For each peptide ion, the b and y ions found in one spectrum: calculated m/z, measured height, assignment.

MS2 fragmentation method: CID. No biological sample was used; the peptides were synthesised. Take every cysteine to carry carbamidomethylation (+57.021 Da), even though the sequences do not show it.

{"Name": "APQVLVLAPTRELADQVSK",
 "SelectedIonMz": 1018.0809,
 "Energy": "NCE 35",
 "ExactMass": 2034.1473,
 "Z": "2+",
 "ms2": [[1574.890, 1000, "b15"], [1243.664, 980, "y11"], [1314.701, 620, "y12"], [1427.785, 500, "y13"], [461.272, 390, "y4"], [721.461, 320, "b7"], [608.377, 250, "b6"], [1459.863, 250, "b14"], [792.498, 240, "b8"], [1388.826, 220, "b13"], [1526.854, 200, "y14"], [509.308, 190, "b5"], [982.562, 180, "y18^2"], [934.036, 160, "y17^2"], [1802.017, 150, "b17"], [851.978, 130, "b16^2"], [1639.938, 130, "y15"], [945.028, 120, "b18^2"], [1275.742, 120, "b12"], [1702.949, 120, "b16"], [647.336, 110, "y6"], [576.299, 100, "y5"], [760.420, 100, "y7"], [820.473, 100, "y15^2"], [870.007, 100, "y16^2"], [901.512, 100, "b17^2"], [787.949, 90, "b15^2"], [622.336, 80, "y11^2"], [396.224, 60, "b4"], [694.917, 60, "b13^2"], [1146.699, 60, "b11"], [333.213, 50, "y3"], [889.551, 50, "b9"], [730.435, 40, "b14^2"], [763.930, 40, "y14^2"], [1045.564, 30, "y9"], [297.156, 20, "b3"], [638.375, 10, "b12^2"], [990.598, 10, "b10"], [1739.006, 10, "y16"]]}

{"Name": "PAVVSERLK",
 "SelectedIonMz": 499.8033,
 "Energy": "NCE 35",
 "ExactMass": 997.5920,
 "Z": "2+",
 "ms2": [[632.373, 1000, "y5"], [731.441, 940, "y6"], [268.166, 580, "b3"], [830.509, 520, "y7"], [169.097, 500, "b2"], [415.758, 450, "y7^2"], [416.298, 370, "y3"], [451.277, 340, "y8^2"], [367.234, 240, "b4"], [545.341, 190, "y4"], [852.494, 190, "b8"], [739.410, 110, "b7"], [901.547, 110, "y8"], [370.208, 80, "b7^2"], [454.266, 70, "b5"], [583.309, 70, "b6"], [260.197, 60, "y2"], [426.751, 60, "b8^2"], [147.113, 40, "y1"], [316.690, 30, "y5^2"], [366.224, 30, "y6^2"]]}

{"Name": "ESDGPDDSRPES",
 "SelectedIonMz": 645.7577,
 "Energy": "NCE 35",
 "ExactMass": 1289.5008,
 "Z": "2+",
 "ms2": [[332.145, 1000, "y3"], [575.278, 930, "y5"], [451.696, 570, "y8^2"], [959.370, 550, "b9"], [690.305, 500, "y6"], [537.720, 480, "y10^2"], [488.246, 410, "y4"], [902.385, 380, "y8"], [480.189, 320, "b9^2"], [593.236, 260, "b11^2"], [601.210, 170, "b6"], [1074.433, 140, "y10"], [528.715, 130, "b10^2"], [716.237, 110, "b7"], [805.332, 110, "y7"], [581.236, 80, "y11^2"], [217.082, 50, "b2"], [389.130, 40, "b4"], [803.269, 40, "b8"], [235.092, 20, "y2"], [345.656, 20, "y6^2"], [1056.423, 20, "b10"], [486.183, 10, "b5"]]}

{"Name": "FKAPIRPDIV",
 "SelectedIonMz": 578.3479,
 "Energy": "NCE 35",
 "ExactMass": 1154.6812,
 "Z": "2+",
 "ms2": [[880.525, 1000, "y8"], [809.488, 850, "y7"], [276.171, 320, "b2"], [810.498, 270, "b7"], [519.808, 250, "b9^2"], [347.208, 230, "b3"], [463.266, 120, "b8^2"], [231.170, 90, "y2"], [504.814, 90, "y9^2"], [713.446, 60, "b6"], [443.250, 40, "y4"], [557.345, 40, "b5"], [925.525, 40, "b8"], [599.351, 30, "y5"], [440.766, 20, "y8^2"], [712.435, 20, "y6"]]}

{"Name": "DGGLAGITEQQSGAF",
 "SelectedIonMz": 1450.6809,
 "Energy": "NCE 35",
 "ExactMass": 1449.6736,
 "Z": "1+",
 "ms2": [[1285.602, 1000, "b14"], [1070.511, 270, "b11"], [1157.543, 230, "b12"], [1037.490, 220, "y10"], [867.384, 190, "y8"], [942.453, 170, "b10"], [1108.527, 160, "y11"], [1214.565, 120, "b13"], [1335.654, 120, "y14"], [637.294, 100, "y6"], [1278.632, 80, "y13"], [814.394, 60, "b9"], [584.304, 50, "b7"], [685.352, 50, "b8"], [766.337, 40, "y7"], [1221.611, 40, "y12"], [980.468, 30, "y9"], [471.220, 10, "b6"], [509.235, 10, "y5"]]}

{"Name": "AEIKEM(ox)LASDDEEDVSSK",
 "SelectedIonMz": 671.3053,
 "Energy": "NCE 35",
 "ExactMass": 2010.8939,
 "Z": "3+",
 "ms2": [[1110.443, 1000, "y10"], [906.414, 790, "y16^2"], [451.736, 700, "b8^2"], [321.177, 540, "y3"], [664.315, 440, "y6"], [846.369, 440, "b15^2"], [908.384, 420, "y8"], [831.428, 410, "b7"], [555.725, 400, "y10^2"], [902.465, 400, "b8"], [552.766, 370, "b10^2"], [1023.411, 360, "y9"], [796.835, 350, "b14^2"], [793.357, 340, "y7"], [739.322, 280, "b13^2"], [591.244, 270, "y11^2"], [610.279, 270, "b11^2"], [718.344, 270, "b6"], [495.252, 240, "b9^2"], [535.272, 240, "y5"], [420.245, 200, "y4"], [416.218, 190, "b7^2"], [647.786, 190, "y12^2"], [314.171, 140, "b3"], [849.872, 120, "y15^2"], [442.266, 110, "b4"], [989.497, 110, "b9"], [234.145, 100, "y2"], [889.885, 100, "b16^2"], [201.087, 80, "b2"], [512.209, 80, "y9^2"], [571.309, 80, "b5"], [454.696, 70, "y8^2"], [1181.480, 70, "y11"], [359.676, 50, "b6^2"], [397.182, 50, "y7^2"], [1104.524, 50, "b10"], [268.140, 30, "y5^2"], [332.661, 30, "y6^2"], [933.401, 30, "b17^2"], [210.626, 20, "y4^2"], [286.158, 20, "b5^2"], [721.304, 20, "y13^2"], [785.825, 20, "y14^2"], [970.936, 20, "y17^2"], [1219.551, 10, "b11"]]}

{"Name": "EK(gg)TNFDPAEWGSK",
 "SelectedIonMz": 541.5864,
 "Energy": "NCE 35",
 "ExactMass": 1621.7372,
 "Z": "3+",
 "ms2": [[387.693, 1000, "y7^2"], [774.378, 510, "y7"], [425.190, 290, "b6^2"], [849.374, 220, "b6"], [445.206, 130, "y8^2"], [606.288, 50, "y5"], [677.325, 50, "y6"], [734.347, 40, "b5"], [473.235, 30, "b3"], [477.246, 30, "y4"], [573.757, 30, "b9^2"], [889.405, 30, "y8"], [367.677, 20, "b5^2"], [509.235, 20, "b8^2"], [518.740, 20, "y9^2"], [587.278, 20, "b4"], [626.286, 20, "y11^2"], [666.796, 20, "b10^2"], [695.307, 20, "b11^2"], [291.166, 10, "y3"], [372.188, 10, "b2"], [738.823, 10, "b12^2"], [747.355, 10, "y12^2"]]}

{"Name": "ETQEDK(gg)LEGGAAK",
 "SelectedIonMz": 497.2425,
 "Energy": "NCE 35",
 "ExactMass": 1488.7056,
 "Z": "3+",
 "ms2": [[403.230, 1000, "y5"], [532.273, 1000, "y6"], [566.286, 610, "y10^2"], [645.357, 480, "y7"], [323.182, 280, "y7^2"], [636.789, 260, "b11^2"], [479.727, 200, "b7^2"], [630.315, 200, "y11^2"], [444.251, 150, "y8^2"], [346.208, 120, "y4"], [266.640, 90, "y6^2"], [488.199, 80, "b4"], [544.249, 70, "b8^2"], [601.270, 70, "b10^2"], [672.307, 70, "b12^2"], [603.226, 60, "b5"], [218.150, 50, "y2"], [680.839, 50, "y12^2"], [501.764, 40, "y9^2"], [173.608, 30, "y4^2"], [423.185, 30, "b6^2"], [147.113, 20, "y1"], [231.098, 20, "b2"], [289.187, 20, "y3"], [845.364, 10, "b6"]]}

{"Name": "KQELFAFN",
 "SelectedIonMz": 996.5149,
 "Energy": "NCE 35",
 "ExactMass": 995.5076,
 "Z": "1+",
 "ms2": [[864.461, 1000, "b7"], [717.393, 380, "b6"], [646.356, 210, "b5"], [499.287, 70, "b4"], [868.420, 70, "y7"], [611.319, 40, "y5"], [386.203, 30, "b3"], [498.235, 20, "y4"], [740.361, 20, "y6"]]}

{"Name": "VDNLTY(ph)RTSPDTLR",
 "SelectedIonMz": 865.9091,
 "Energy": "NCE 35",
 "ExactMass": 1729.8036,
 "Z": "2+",
 "ms2": [[758.861, 1000, "y12^2"], [816.375, 480, "y13^2"], [1342.568, 250, "b11"], [389.251, 220, "y3"], [601.330, 140, "y5"], [688.362, 70, "y6"], [701.840, 60, "y11^2"], [789.410, 50, "y7"], [1289.589, 50, "y10"], [786.307, 40, "b6"], [942.408, 40, "b7"], [1130.488, 40, "b9"], [1188.541, 40, "y9"], [471.708, 30, "b7^2"], [473.259, 30, "y8^2"], [504.278, 20, "y4"], [543.277, 20, "b5"], [645.298, 20, "y10^2"], [945.511, 20, "y8"], [1227.541, 20, "b10"], [1556.699, 20, "b13"], [288.203, 10, "y2"], [329.146, 10, "b3"], [594.774, 10, "y9^2"], [671.787, 10, "b11^2"], [1043.456, 10, "b8"]]}